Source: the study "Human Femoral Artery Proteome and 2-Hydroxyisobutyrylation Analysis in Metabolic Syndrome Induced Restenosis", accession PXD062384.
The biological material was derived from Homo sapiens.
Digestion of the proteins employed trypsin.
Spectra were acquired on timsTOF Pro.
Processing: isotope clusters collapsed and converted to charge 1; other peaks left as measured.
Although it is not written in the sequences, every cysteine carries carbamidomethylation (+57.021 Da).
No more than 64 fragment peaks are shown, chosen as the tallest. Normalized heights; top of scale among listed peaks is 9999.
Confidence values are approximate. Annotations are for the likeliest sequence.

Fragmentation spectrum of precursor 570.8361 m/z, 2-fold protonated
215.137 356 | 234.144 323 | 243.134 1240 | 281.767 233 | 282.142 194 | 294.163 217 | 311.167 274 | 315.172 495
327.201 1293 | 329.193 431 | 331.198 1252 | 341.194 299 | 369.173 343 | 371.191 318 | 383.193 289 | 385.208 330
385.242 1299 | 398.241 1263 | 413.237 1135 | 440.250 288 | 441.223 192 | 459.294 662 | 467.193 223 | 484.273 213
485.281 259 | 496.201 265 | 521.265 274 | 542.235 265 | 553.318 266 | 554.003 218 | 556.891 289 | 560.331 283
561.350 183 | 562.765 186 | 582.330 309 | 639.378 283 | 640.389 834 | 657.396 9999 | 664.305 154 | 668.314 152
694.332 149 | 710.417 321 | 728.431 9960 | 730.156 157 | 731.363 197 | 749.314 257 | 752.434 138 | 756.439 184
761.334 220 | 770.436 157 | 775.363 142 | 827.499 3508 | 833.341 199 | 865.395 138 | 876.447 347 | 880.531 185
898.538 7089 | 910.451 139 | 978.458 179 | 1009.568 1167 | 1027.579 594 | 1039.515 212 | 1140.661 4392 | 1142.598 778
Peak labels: y(2) +SK (234.14), y(3) +P (331.20), y(4) +K (459.29), y(6) +PT (657.40), y(7) +A (728.43), y(8) +V (827.50), y(9) +A (898.54), y(10) +E (1027.58), b(2) +LE (243.13), b(4) +AV (413.24), b(5) +A (484.27), y(6)-H2O (639.38), y(7)-H2O (710.42), y(9)-H2O (880.53), y(10)-H2O (1009.57), a(2) (215.14), a(4) (385.24), precursor (1140.66), int(PTK) (327.20), int(EAVA) (371.19), int(APTK) (398.24)
Best hit: LEAVAPTKPSK (secure)
Mods: none
Calculated monoisotopic mass: 1139.6550 Da
Error: +2.3 ppm
Share of listed intensity explained: 81%
Bond coverage: 8 of 10
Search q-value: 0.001
Protein match: Filamin-A (FLNA, P21333)
Observed mass: 1139.658 Da
Residues whose order the peaks leave open: P6-T7, S10-K11